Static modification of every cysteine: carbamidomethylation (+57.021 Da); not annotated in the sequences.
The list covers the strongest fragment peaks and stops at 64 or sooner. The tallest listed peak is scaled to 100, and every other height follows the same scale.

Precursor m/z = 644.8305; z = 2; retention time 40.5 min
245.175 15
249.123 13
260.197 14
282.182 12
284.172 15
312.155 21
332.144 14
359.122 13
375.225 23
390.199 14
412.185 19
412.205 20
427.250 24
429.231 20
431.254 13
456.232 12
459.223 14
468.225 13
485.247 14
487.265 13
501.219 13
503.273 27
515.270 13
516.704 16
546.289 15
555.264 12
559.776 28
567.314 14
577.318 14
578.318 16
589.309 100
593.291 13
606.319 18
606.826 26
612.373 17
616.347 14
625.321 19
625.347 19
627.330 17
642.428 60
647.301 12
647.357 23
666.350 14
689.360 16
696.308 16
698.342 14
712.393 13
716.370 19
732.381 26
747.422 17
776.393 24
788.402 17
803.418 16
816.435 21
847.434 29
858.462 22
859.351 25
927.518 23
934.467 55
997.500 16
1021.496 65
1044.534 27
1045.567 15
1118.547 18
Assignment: GLPSSASWQDLK
Probability: 99%
Mods: none
Mass error: +0.4 ppm
Matched intensity: 23%
Bonds covered: 9 of 11
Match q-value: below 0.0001
Precursor neutral mass: 1287.646 Da
Stretches of unproven order: G1-L2, L11-K12
Explained peaks: 260.197 = y2 +LK | 375.225 = y3 +D | 503.273 = y4 +Q | 689.360 = y5 +W | 776.393 = y6 +S | 847.434 = y7 +A | 934.467 = y8 +S | 1021.496 = y9 +S | 1118.547 = y10 +P | 559.776 = y10 2+ | 459.223 = y8-NH3 2+

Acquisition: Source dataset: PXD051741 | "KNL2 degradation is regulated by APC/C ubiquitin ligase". The sample was obtained from Arabidopsis thaliana. The sample: extract: IgG bead affinity purification, in-gel tryptic digest. Protease used: trypsin. Recorded on maXis.